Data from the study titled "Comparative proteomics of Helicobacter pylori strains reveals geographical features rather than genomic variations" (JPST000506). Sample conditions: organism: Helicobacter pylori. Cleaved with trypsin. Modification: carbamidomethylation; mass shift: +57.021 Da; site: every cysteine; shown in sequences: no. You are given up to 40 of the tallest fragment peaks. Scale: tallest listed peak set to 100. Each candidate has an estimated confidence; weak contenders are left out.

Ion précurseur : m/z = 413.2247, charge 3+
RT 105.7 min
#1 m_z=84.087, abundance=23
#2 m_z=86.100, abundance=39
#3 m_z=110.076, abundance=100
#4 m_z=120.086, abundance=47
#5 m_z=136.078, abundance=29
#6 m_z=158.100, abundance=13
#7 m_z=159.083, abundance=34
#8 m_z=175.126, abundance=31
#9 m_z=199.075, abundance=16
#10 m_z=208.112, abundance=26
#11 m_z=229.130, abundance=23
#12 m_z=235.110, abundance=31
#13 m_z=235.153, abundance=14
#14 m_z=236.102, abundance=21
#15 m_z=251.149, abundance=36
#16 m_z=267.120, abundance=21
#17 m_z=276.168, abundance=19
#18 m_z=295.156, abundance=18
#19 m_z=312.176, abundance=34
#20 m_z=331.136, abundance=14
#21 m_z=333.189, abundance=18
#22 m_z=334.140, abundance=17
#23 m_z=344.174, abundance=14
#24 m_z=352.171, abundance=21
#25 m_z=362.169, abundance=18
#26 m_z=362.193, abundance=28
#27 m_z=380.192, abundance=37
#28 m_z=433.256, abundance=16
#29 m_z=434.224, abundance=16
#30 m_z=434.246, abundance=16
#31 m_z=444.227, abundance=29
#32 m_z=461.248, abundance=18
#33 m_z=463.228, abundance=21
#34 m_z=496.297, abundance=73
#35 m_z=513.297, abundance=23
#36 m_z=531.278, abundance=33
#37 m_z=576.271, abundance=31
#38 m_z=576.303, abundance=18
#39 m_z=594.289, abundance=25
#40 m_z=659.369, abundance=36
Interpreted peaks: [(380.192, "b3"), (531.278, "y5"), (576.271, "b5-18"), (444.227, "b8-18^2+"), (594.289, "b5"), (229.130, "y2-17"), (461.248, "b4-18"), (333.189, "y3")]
Suggested sequence: EIHVDLPTSAR (high)
Modifications: none
Theoretical neutral mass: 1236.6463 Da
Error: +4.9 ppm
Matched intensity: 20%
Neutral mass: 1236.652 Da